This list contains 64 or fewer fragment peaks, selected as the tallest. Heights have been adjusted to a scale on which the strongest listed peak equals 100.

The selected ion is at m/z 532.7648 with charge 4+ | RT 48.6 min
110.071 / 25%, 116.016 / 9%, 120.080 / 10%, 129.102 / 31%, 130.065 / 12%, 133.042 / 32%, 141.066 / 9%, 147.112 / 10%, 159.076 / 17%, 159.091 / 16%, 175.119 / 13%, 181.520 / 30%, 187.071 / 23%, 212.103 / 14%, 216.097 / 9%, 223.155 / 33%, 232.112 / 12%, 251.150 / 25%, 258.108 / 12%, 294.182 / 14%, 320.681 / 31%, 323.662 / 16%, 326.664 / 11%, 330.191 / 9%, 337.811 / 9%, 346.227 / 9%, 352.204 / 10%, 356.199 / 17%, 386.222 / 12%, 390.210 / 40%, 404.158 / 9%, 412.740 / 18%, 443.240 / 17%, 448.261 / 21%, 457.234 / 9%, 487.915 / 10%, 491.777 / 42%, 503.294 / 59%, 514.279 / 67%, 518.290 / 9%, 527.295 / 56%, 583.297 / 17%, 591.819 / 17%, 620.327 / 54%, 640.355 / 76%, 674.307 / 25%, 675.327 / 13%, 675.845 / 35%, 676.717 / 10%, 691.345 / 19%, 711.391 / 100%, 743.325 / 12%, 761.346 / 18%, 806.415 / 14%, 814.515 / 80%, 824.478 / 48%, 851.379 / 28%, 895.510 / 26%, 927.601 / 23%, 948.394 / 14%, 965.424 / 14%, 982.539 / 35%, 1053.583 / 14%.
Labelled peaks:
175.119 → y1
390.210 → y3
503.294 → y4
640.355 → y5
320.681 → y5^2
711.391 → y6
356.199 → y6^2
824.478 → y7
412.740 → y7^2
895.510 → y8
448.261 → y8^2
982.539 → y9
491.777 → y9^2
1053.583 → y10
527.295 → y10^2
591.819 → y11^2
620.327 → y12^2
386.222 → b3
443.240 → b4
514.279 → b5
674.307 → b6
761.346 → b7
518.290 → y10-H2O^2
583.297 → y11-NH3^2
675.845 → y13-NH3^2
743.325 → b7-H2O
141.066 → internal AS-H2O
159.076 → internal AS
187.071 → internal GE
216.097 → internal SQ
223.155 → internal HL-CO
251.150 → internal HL
258.108 → internal GEA
110.071 → immonium H
133.042 → immonium C(cam)
159.091 → immonium W
Interpretation: KAWGAC[+57.0215]SQGEASALAHLSQR
Match probability: 99%
Other possibilities: none
Modifications: carbamidomethylation on C6; Formula: C89H142N30O29S; From protein: PhoD-like phosphatase metallophosphatase domain-containing protein (TGME49_252380, S8GTI2); Organism: Toxoplasma gondii; Neutral mass: 2127.030 Da

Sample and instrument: The biological material was derived from Toxoplasma gondii ME49. Sample details: strain: ME49; extract: in-gel tryptic digest. Proteins were cut into peptides with trypsin. Measurements were performed with Orbitrap Eclipse as the instrument.